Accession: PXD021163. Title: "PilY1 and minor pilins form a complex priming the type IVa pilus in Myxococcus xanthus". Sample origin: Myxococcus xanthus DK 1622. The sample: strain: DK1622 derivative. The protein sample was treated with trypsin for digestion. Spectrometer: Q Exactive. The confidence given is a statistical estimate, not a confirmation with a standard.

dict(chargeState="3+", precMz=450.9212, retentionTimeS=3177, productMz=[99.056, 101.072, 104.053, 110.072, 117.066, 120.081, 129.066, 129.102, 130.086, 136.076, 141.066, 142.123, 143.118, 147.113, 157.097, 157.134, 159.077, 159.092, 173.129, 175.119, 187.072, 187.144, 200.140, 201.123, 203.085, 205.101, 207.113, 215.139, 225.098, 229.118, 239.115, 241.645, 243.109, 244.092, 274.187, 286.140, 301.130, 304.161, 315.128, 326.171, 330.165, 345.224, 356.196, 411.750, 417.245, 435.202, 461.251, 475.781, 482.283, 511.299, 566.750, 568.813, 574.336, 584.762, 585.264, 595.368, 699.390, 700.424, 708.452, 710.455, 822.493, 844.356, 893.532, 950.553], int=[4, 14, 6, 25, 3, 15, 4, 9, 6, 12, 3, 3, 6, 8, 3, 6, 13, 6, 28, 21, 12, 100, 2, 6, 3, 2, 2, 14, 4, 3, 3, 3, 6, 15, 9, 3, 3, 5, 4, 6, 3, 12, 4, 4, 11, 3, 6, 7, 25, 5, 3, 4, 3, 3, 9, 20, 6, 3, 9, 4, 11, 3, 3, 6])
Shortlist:
  TLDAGANLLHAVR | high
Formula: C58H99N19O18
Mass error: +0.2 ppm
Backbone bonds with an ion: 11 of 12
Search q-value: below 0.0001
Observed mass: 1349.742 Da
Interpreted peaks: internal-AG-CO 101.072, immonium H 110.072, internal-AG 129.066, internal-DA-CO 159.077, y1+ 175.119, internal-DA 187.072, a2+ 187.144, internal-LD-CO 201.123, b2+ 215.139, internal-LD 229.118, y4++ 241.645, internal-GAN 243.109, internal-DAG 244.092, y2+ 274.187, internal-DAGA 315.128, b3+ 330.165, y3+ 345.224, y7++ 411.750, y9++ 475.781, y4+ 482.283, y10++ 511.299, y11++ 568.813, y5+ 595.368, y6+ 708.452, y7+ 822.493, y8+ 893.532, y9+ 950.553